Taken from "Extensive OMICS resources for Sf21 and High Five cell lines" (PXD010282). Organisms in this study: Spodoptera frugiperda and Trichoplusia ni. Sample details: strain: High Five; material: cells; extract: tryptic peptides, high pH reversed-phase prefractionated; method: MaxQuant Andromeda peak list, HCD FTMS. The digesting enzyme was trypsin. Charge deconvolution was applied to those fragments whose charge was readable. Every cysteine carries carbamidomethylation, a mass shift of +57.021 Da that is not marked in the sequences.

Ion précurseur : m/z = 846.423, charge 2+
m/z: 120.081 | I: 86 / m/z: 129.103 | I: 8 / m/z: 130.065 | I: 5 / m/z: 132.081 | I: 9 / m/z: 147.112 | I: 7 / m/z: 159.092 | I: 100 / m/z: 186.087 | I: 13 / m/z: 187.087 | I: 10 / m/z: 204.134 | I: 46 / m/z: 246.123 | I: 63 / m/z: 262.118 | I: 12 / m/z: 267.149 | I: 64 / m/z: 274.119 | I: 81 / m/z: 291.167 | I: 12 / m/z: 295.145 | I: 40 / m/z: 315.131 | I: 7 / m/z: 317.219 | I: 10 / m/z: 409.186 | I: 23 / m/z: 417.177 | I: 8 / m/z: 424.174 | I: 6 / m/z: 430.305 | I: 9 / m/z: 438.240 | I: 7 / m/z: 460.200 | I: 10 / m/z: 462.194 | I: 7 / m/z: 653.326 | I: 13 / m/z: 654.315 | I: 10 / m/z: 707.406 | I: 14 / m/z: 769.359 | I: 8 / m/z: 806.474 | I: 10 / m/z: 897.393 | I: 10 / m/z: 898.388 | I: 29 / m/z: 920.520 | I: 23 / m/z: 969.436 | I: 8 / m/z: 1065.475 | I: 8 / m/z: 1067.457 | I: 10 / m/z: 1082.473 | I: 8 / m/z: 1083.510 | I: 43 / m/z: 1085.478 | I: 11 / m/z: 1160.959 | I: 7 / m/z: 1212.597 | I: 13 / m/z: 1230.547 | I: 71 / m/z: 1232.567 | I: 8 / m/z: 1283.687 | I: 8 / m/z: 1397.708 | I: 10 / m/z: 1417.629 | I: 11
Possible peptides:
  FFNAEYNVNYLIGK (confidence 99%)
Mods: none | Monoisotopic mass: 1690.8355 Da | Explained intensity: 37% | Bonds covered: 9 of 13 | Protein: 3-hydroxyisobutyryl-CoA hydrolase, mitochondrial (LOC113501448, A0A7E5WCM0) | Protein's organism: Trichoplusia ni | Order taken from the database: A4-Y6, N9-Y10
Interpreted peaks:
mz,ion
120.08,immonium F
129.10,y1-H2O
147.11,y1
204.13,y2
267.15,a2
295.15,b2
315.13,internal NAE
317.22,y3
409.19,b3
430.31,y4
707.41,y6
806.47,y7
920.52,y8
1082.47,b9-NH3
1397.71,y12